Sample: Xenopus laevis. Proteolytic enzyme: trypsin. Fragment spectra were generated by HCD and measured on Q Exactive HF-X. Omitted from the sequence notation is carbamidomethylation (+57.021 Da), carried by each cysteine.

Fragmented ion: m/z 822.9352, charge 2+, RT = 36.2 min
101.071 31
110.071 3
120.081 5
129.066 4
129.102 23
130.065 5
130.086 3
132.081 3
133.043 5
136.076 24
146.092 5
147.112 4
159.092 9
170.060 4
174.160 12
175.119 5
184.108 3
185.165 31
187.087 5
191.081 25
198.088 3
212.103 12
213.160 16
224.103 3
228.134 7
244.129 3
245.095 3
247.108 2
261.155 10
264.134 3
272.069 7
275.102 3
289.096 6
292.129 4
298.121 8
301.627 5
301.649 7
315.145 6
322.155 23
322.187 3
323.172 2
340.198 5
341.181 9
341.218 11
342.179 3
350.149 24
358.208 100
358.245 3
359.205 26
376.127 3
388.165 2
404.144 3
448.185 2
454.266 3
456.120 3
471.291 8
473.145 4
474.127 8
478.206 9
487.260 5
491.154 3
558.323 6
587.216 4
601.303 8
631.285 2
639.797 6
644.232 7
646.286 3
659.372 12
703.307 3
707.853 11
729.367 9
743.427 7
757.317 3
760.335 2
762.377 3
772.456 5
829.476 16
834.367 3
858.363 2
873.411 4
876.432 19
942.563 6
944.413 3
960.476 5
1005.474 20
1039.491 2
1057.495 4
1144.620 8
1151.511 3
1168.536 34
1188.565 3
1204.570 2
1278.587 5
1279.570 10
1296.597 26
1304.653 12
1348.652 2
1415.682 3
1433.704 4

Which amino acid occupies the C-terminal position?
K = lysine.

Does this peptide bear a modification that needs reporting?
No, there is none to report.

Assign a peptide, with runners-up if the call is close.
IVQCSDLGLTSIPNK, probability 99%

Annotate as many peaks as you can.
358.208,y3
185.165,a2
101.071,imm Q
129.102,y1-18
829.476,y8
213.160,b2
659.372,y6
1304.653,y12
341.218,b3
707.853,y13-18^2
261.155,y2
341.181,y3-17
1144.620,y11
471.291,y4
558.323,y5
942.563,y9
340.198,y3-18
133.043,imm C(cam)
772.456,y7
147.112,y1
873.411,b8
703.307,b6
454.266,y4-17
1415.682,y13-17
130.086,y1-17
244.129,y2-17
491.154,internal-QCSD
376.127,internal-QCS
388.165,internal-VQC
Looks chimeric with: YWQYEFQNQPSR (2+, m/z 823.38): y1 175.119, b2 350.149, y3 359.205, b3 478.206, y4 487.260, y5 601.303, y6 729.367, y7 876.432, y8 1005.474, y9 1168.536, y10 1296.597